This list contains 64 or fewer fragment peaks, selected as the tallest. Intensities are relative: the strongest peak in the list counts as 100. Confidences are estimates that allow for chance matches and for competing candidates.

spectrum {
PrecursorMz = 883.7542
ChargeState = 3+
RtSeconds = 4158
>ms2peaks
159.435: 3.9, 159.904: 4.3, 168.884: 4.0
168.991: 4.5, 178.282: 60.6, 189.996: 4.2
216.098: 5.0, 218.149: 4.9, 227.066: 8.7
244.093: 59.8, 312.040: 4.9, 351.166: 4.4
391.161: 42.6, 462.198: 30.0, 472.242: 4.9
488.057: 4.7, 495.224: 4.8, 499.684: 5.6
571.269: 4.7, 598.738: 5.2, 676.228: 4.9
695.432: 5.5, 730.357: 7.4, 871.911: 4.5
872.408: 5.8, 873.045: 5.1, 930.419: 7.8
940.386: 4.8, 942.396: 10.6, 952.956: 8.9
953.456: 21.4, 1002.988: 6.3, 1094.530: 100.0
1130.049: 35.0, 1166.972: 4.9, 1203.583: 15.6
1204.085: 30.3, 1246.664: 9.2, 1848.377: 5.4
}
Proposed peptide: DQFAPSVYDENHPIGEIYQDIAK
Posterior probability: 90%
Elemental formula: C119H173N29O40
Theoretical neutral mass: 2648.2395 Da
Share of listed intensity explained: 62%
Source protein: Iron-sulfur cluster carrier protein (salA, P50863)
Residues: 320-342
Peak labels: 218.149: y2 | 1246.664: y11 | 952.956: y16++ | 1094.530: y19++ | 1130.049: y20++ | 1203.583: y21++ | 244.093: b2 | 391.161: b3 | 462.198: b4 | 227.066: b2-NH3 | 216.098: a2 | 1204.085: y21++ 13C

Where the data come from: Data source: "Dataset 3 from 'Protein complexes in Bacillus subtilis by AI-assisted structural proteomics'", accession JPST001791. The sample is from Bacillus subtilis subsp. subtilis str. 168. In-cell crosslinking mass spectrometry with the cleavable crosslinker DSSO was used to map protein-protein interactions in Bacillus subtilis. For this dataset the soluble proteome of crosslinked cells was separated by protein size exclusion chromatography into pools, each digested, with crosslinked peptides enriched and fractionated by cation exchange and peptide size exclusion chromatography before LC-MS; results were used to validate AlphaFold-Multimer models. The sample: strain: 168; material: cells, soluble proteome; treatment: in-cell crosslinking with DSSO; extract: crosslinked peptides enriched by cation exchange and size exclusion chromatography. Enzyme used for proteolysis: trypsin. Instrument for these spectra: Orbitrap Fusion Lumos.